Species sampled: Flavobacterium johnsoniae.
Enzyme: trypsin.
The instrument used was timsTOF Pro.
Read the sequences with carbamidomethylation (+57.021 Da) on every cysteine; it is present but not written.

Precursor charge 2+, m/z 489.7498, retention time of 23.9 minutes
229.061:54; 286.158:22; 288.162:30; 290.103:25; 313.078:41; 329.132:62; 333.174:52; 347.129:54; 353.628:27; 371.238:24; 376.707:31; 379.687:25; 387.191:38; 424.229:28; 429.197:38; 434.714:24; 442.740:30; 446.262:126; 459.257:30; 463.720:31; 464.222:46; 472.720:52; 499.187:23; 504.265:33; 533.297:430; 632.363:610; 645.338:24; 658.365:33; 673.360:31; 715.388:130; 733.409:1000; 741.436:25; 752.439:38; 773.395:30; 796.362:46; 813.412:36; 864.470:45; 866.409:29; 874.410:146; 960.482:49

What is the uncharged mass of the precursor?
Using (m/z − 1.00728) × 2, the mass is 977.485 Da.

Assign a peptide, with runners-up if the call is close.
#1 NMTVSLADK	0.99

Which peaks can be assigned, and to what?
229.061 b2-NH3 | 329.132 b3-H2O | 333.174 y3 | 387.191 SLAD internal | 446.262 y4 | 533.297 y5 | 632.363 y6 | 733.409 y7

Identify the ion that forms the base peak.
The ion at m/z 733.409 is y7, corresponding to the last 7 residues (TVSLADK), charge 1+.

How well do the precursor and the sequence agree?
m/z (calc) = 489.7499; error = -0.1 ppm.

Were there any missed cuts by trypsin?
No missed sites.